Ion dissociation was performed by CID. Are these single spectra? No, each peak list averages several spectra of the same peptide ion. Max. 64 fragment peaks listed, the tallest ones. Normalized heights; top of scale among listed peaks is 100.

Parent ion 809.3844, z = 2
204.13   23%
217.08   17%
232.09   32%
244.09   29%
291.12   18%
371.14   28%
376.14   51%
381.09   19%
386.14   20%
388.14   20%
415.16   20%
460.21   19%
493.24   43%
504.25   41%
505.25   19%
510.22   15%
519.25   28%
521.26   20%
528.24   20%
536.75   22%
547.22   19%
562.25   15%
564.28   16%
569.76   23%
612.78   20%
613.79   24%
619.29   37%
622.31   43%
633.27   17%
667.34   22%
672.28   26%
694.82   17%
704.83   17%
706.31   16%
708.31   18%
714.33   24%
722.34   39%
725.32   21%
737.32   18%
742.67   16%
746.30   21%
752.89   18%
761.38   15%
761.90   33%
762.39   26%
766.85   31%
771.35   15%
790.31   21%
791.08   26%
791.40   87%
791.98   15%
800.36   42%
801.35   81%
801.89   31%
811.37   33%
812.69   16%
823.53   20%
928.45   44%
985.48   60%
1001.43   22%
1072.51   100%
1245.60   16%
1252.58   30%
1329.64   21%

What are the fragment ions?
y2: 204.13
b4: 376.14
b5-H2O: 415.16
y9++: 493.24
y4: 504.25
y4 isotope: 505.25
b6-H2O: 528.24
y10++: 536.75
b7: 633.27
b8-H2O: 672.28
y14++: 722.34
y7: 791.40
precursor-H2O++: 800.36
y8: 928.45
y9: 985.48
b11: 1001.43
y10: 1072.51
y13: 1329.64

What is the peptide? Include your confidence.
SSNSGLSGHSSLHYGK (99%)